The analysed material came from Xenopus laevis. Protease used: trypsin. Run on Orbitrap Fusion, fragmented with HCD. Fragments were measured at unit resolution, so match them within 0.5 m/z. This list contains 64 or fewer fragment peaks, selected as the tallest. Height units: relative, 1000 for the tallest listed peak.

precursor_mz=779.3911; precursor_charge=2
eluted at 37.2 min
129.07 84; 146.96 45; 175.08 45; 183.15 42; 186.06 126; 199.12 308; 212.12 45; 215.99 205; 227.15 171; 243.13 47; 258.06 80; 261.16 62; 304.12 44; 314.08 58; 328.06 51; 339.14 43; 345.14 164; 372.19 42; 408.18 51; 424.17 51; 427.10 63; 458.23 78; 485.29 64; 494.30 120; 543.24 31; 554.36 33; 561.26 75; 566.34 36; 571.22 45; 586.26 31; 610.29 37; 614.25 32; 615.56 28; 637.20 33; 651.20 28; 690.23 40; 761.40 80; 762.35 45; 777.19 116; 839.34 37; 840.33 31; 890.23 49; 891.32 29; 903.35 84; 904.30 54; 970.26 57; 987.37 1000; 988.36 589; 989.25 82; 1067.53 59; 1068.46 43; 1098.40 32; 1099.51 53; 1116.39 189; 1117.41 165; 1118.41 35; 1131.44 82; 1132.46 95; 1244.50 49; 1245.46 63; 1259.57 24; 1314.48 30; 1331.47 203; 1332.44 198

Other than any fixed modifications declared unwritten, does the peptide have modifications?
None.

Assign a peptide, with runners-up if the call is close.
1. LLSQEPLSEQEER | high, 99%

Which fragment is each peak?
y8 (987.37) | y8 13C (988.36) | a2 (199.12) | y11 (1331.47) | y11 13C (1332.44) | y9 (1116.39) | b2 (227.15) | y9 13C (1117.41) | y8(2+) (494.30) | y6 (777.19) | y4 (561.26) | b3 (314.08) | y8-17 (970.26) | b4-18 (424.17) | y10 (1244.50) | y7 (890.23) | b5 (571.22) | y1 (175.08) | y2 (304.12) | y5 (690.23) | y9-18 (1098.40) | y11-17 (1314.48) | y7 13C (891.32) | b6-17 (651.20)

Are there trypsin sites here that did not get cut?
Zero.

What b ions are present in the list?
b2, b3 and b5.